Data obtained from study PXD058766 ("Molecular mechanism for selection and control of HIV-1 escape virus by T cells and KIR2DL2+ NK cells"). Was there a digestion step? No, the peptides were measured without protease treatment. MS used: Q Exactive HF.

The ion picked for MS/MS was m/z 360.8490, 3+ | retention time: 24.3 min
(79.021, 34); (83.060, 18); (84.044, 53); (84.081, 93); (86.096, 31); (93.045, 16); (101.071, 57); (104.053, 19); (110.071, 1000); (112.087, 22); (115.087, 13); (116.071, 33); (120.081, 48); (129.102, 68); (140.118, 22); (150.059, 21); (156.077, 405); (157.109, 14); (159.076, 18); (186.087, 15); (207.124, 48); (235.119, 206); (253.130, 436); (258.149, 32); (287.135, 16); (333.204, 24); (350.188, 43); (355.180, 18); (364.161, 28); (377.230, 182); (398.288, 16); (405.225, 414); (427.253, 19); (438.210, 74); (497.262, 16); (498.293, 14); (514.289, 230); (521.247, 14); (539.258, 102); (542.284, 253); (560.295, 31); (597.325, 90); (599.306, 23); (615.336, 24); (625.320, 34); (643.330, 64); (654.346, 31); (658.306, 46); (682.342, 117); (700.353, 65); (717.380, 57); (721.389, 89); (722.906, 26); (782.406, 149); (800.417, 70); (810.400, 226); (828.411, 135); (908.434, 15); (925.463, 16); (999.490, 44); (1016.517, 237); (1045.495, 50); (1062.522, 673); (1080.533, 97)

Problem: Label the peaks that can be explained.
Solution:
* 156.077 = y1
* 253.130 = y2
* 438.210 = y4
* 539.258 = y5
* 405.225 = b3
* 542.284 = b4
* 643.330 = b5
* 700.353 = b6
* 828.411 = b7
* 925.463 = b8
* 235.119 = y2-H2O
* 364.161 = y3-NH3
* 521.247 = y5-H2O
* 658.306 = y6-H2O
* 625.320 = b5-H2O
* 682.342 = b6-H2O
* 810.400 = b7-H2O
* 908.434 = b8-NH3
* 377.230 = a3
* 514.289 = a4
* 615.336 = a5
* 800.417 = a7
* 1080.533 = parent
* 159.076 = internal TG
* 186.087 = internal GQ
* 287.135 = internal TGQ
* 84.044 = imm. Q-NH3
* 101.071 = imm. Q
* 110.071 = imm. H
* 112.087 = imm. R-NH3
* 120.081 = imm. F

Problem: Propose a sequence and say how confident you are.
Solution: RTFHTGQPH
Confidence in the match: confident

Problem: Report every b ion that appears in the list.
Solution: b3, b4, b5, b6, b7 and b8.

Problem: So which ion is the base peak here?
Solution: Assignment for m/z 110.071: imm. H, i.e. the immonium ion of histidine.

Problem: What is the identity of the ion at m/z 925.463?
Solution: m/z 925.463 is labelled b8, which refers to the first 8 residues (RTFHTGQP), charge 1+.